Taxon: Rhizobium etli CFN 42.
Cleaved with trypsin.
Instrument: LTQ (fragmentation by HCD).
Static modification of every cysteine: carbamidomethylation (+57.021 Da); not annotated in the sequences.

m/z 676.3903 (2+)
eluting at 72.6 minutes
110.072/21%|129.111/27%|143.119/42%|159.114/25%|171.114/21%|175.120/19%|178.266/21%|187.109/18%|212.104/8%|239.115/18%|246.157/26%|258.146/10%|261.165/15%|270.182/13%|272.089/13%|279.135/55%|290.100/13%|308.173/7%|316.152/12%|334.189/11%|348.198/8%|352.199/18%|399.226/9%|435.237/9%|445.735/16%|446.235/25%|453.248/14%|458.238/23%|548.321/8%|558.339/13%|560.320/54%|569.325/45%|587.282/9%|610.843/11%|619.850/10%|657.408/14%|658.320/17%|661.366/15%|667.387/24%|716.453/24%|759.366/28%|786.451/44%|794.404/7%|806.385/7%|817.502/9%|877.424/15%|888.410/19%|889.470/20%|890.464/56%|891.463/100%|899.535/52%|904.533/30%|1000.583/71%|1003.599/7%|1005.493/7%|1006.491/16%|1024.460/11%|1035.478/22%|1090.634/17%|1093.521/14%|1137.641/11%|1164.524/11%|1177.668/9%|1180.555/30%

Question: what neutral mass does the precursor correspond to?
By the relation M = (m/z − 1.00728) × 2, M is 1350.766 Da.

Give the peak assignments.
- 1000.583: y9
- 560.320: y10-H2O(2+)
- 899.535: y8
- 569.325: y10(2+)
- 786.451: y7
- 246.157: y2
- 667.387: parent-H2O(2+)
- 110.072: immonium H
- 175.120: y1
- 352.199: b3
- 453.248: b4
- 657.408: y6
- 558.339: y5
- 334.189: b3-H2O
- 610.843: y11-H2O(2+)
- 1137.641: y10
- 619.850: y11(2+)
- 1177.668: b11
- 435.237: b4-H2O
- 548.321: b5-H2O

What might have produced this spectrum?
LTHTIEVAQIAR
Est. probability: 99%
Probably co-isolated: SVEFETAEPDAR, 2+, precursor 675.81. Ions: b2 187.109, b3 316.152, y4 458.238, y5 587.282, y6 658.320, y7 759.366, y8 888.410, y9 1035.478, y10 1164.524